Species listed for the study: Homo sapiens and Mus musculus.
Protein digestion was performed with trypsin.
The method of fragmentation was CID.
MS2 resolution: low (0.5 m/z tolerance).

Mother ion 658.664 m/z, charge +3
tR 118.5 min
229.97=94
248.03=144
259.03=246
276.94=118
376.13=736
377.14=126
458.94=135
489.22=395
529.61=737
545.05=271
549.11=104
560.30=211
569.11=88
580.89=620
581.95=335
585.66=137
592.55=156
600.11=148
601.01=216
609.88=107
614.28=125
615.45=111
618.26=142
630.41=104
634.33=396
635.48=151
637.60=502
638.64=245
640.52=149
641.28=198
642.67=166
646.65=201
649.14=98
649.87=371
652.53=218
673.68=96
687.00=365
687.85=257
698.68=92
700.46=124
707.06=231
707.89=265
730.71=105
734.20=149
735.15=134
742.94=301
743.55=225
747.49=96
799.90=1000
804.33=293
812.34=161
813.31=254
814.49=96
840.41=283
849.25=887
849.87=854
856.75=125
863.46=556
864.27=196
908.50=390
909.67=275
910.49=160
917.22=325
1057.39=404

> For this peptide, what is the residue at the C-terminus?
That is lysine (K).

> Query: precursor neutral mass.
Using (m/z − 1.00728) × 3, the mass is 1972.970 Da.

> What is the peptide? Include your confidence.
(+42.01)-SM(+15.99)PDAM(+15.99)PLPGVGEELK(+229.16) [0.99]

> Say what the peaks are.
b2 = 276.94, y1 = 376.13, y1 M+1 = 377.14, y2 = 489.22, y8²⁺ = 529.61, b11²⁺ or y9²⁺ = 585.66, b12²⁺ = 614.28, y3 = 618.26, y10²⁺ = 634.33, b6 = 707.06, y11²⁺ = 707.89, b14-H2O²⁺ or y12-H2O²⁺ = 734.20, y12²⁺ or b14²⁺ = 743.55, b15²⁺ = 799.90, y5 = 804.33, y14²⁺ = 849.25, b8 = 917.22, y8 = 1057.39

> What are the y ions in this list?
y1, y2, y3, y5, y8, y10, y11 and y14.

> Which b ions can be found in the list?
b2, b6, b8, b12 and b15.

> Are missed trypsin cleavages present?
No missed sites.

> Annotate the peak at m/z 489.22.
m/z 489.22 is identified as y2, representing the last 2 residues (LK), charge 1+.